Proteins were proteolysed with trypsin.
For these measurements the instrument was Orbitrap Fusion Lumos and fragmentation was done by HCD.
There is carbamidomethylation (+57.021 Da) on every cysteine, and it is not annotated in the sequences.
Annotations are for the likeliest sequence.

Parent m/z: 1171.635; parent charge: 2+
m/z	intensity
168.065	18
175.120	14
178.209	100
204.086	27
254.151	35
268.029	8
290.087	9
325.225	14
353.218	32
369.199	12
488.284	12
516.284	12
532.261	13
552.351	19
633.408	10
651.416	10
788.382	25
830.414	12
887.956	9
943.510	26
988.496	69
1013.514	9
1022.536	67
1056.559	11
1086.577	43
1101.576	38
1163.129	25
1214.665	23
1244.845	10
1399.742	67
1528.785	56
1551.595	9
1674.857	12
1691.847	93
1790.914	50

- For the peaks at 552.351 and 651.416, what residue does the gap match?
  A difference of 99.065 is observed; it matches valine (V), residue mass 99.068.

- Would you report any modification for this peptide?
  Negative.

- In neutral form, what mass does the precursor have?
  2341.255 Da, found by subtracting 1.00728 from the m/z and multiplying the difference by 2.

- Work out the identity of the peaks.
  175.120 [y1]; 254.151 [int(PGV)]; 353.218 [int(PGVV)]; 369.199 [y3]; 516.284 [int(PGVVY)]; 532.261 [y4]; 552.351 [b6]; 633.408 [b7-H2O]; 651.416 [b7]; 788.382 [y6]; 988.496 [y8]; 1022.536 [y18++]; 1086.577 [y19++]; 1101.576 [y9]; 1163.129 [precursor-NH3++]; 1214.665 [y10]; 1399.742 [y12]; 1528.785 [y13]; 1691.847 [y14]; 1790.914 [y15]

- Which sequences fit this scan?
  GLKPGVVYEGQLISIQQYGHR - 99%

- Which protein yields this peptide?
  Fibronectin (FN1, G7N8U7), residues 670 to 690.

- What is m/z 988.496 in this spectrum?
  Peak at m/z 988.496, assigned y8: the last 8 residues (SIQQYGHR), charge 1+.